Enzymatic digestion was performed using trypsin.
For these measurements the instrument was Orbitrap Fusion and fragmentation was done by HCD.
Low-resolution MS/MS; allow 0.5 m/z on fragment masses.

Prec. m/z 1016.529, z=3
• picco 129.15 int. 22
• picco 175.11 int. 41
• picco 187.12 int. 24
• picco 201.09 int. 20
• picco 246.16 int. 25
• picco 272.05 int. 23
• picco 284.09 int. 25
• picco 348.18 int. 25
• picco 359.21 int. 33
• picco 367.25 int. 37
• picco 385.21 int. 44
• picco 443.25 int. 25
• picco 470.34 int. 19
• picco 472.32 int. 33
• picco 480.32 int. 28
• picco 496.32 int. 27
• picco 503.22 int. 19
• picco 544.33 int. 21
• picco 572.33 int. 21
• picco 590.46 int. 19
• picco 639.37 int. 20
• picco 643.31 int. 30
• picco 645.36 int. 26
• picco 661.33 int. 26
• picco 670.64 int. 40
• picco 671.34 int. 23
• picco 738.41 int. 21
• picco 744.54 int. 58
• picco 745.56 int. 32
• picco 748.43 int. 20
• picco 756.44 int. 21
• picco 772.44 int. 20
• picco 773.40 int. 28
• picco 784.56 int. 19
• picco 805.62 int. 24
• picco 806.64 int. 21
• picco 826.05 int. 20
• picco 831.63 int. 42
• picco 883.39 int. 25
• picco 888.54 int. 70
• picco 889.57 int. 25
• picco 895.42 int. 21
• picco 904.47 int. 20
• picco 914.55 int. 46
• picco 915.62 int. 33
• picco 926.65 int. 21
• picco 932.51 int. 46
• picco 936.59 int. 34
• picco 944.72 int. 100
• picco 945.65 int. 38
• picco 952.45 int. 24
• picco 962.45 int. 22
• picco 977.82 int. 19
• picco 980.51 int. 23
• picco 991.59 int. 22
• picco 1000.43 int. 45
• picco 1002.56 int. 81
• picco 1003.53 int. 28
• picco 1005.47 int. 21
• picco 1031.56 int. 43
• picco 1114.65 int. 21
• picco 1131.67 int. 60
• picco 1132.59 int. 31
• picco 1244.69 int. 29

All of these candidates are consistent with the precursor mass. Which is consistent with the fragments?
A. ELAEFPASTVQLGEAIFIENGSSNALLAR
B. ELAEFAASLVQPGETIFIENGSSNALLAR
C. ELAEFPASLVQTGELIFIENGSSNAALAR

Candidate B.

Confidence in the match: 99%
Identified fragments:
- 175.11: y1
- 246.16: y2
- 359.21: y3
- 472.32: y4
- 744.54: y7
- 831.63: y8
- 888.54: y9
- 1002.56: y10
- 1131.67: y11
- 1244.69: y12
- 443.25: b4
- 590.46: b5
- 661.33: b6
- 932.51: b9
- 1031.56: b10
- 772.44: b15²⁺
- 639.37: y6-H2O
- 572.33: b5-H2O
- 643.31: b6-H2O
- 904.47: a9
- 745.56: y7 iso1
- 889.57: y9 iso1
- 1003.53: y10 iso1
- 1132.59: y11 iso1